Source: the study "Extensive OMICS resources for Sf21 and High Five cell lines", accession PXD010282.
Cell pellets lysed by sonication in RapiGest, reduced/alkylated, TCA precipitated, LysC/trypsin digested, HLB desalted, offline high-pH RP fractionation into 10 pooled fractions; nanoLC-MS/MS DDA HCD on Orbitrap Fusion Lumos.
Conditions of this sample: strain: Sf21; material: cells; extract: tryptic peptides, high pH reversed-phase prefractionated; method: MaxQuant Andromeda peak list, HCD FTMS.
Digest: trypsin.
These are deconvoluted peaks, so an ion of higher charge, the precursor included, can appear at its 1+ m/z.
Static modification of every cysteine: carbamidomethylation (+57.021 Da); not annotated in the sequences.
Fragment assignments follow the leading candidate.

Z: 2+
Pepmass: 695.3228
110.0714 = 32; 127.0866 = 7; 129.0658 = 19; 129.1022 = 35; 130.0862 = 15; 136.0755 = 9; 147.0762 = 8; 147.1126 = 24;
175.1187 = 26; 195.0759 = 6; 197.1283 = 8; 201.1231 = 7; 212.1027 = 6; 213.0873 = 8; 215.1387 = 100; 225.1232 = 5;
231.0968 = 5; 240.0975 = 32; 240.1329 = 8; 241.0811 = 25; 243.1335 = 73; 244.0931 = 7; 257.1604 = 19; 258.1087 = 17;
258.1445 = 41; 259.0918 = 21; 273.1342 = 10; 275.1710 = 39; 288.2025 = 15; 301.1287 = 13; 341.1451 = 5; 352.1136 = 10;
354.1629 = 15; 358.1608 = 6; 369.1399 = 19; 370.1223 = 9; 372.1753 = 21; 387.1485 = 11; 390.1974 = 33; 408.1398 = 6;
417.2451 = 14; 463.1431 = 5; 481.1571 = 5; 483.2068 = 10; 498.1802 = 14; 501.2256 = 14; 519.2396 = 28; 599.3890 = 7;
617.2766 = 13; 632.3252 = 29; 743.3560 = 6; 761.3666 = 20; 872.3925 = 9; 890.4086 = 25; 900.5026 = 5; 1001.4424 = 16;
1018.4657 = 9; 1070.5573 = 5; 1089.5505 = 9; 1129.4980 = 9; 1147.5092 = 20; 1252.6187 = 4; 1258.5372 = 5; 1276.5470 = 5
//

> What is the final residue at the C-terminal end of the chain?
That is lysine (K).

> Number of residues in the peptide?
Residue count: 11.

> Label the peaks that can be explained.
147.11 [y1 +K], 275.17 [y2 +Q], 390.20 [y3 +D], 519.24 [y4 +E], 632.33 [y5 +L], 761.37 [y6 +E], 890.41 [y7 +E], 1018.47 [y8 +Q], 1147.51 [y9 +E], 1276.55 [y10 +E], 243.13 [b2 +LE], 372.18 [b3 +E], 129.10 [y1-H2O], 130.09 [y1-NH3], 257.16 [y2-H2O], 258.14 [y2-NH3], 501.23 [y4-H2O], 743.36 [y6-H2O], 872.39 [y7-H2O], 1001.44 [y8-NH3], 1129.50 [y9-H2O], 1258.54 [y10-H2O], 225.12 [b2-H2O], 354.16 [b3-H2O], 483.21 [b4-NH3], 215.14 [a2], 231.10 [int EE-CO], 240.10 [int EQ-H2O], 241.08 [int EE-H2O], 244.09 [int DQ], 258.11 [int EQ], 259.09 [int EE], 358.16 [int LED], 369.14 [int EEQ-H2O], 387.15 [int EEQ]

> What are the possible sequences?
  LEEQEELEDQK, almost certain